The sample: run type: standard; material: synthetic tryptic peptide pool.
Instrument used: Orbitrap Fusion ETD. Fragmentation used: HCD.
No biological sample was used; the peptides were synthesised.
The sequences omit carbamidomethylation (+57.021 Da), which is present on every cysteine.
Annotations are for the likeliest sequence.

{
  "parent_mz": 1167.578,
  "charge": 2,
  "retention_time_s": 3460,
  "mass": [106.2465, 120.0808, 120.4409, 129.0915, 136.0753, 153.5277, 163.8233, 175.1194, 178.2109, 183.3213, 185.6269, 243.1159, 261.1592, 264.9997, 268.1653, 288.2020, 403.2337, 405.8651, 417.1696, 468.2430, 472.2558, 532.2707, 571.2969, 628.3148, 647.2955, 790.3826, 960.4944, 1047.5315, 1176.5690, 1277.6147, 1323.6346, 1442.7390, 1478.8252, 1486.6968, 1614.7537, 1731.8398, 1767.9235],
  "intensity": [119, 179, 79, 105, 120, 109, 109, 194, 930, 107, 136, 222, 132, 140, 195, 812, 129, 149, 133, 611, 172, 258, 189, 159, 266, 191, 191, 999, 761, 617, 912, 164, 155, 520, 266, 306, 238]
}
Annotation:
  175.1194 y1
  288.2020 y2
  532.2707 y4
  647.2955 y5
  960.4944 y8
  1047.5315 y9
  1176.5690 y10
  1323.6346 y11
  1486.6968 y12
  1614.7537 y13
  120.0808 imm(F)
  136.0753 imm(Y)
Assignment: LALSTAYQYFESSLIDEDLR
Chance of being right: 99%
Lower-ranked matches: nothing close
Modifications: none
Molecular formula: C105H160N24O36
Backbone bonds with an ion: 10 of 19
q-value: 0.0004
Precursor neutral mass: 2333.141 Da
Residues the ladder does not order: L1-Y7, S13-I15, E17-D18